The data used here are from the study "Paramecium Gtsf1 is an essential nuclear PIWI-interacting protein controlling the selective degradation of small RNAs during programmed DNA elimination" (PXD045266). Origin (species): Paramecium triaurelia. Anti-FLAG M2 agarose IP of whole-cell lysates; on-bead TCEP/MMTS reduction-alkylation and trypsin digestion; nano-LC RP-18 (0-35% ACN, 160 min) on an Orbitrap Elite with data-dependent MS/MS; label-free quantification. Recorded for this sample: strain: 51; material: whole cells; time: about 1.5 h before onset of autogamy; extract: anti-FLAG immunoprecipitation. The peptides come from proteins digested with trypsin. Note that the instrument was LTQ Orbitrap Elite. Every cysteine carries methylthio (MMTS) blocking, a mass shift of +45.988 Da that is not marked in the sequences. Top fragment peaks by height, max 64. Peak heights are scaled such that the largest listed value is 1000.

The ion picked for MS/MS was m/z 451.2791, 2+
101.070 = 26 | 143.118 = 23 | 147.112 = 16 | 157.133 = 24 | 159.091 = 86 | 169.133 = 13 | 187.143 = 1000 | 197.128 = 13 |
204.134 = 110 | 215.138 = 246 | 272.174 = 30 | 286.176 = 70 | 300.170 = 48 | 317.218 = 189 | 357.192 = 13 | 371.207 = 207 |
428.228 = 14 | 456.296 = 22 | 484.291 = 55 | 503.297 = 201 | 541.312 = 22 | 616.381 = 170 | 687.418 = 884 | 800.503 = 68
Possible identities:
  TLALWLGK 0.50
  TLAIWLGK 0.50
These differ only by I and L, which have the same mass.
Fragment matches (top candidate): 147.112 = y1 +K | 204.134 = y2 +G | 317.218 = y3 +L | 503.297 = y4 +W | 616.381 = y5 +L | 687.418 = y6 +A | 800.503 = y7 +L | 215.138 = b2 +TL | 286.176 = b3 +A | 197.128 = b2-H2O | 187.143 = a2 | 272.174 = internal LW-CO | 300.170 = internal LW | 357.192 = internal WLG | 371.207 = internal ALW | 484.291 = internal LALW | 159.091 = imm W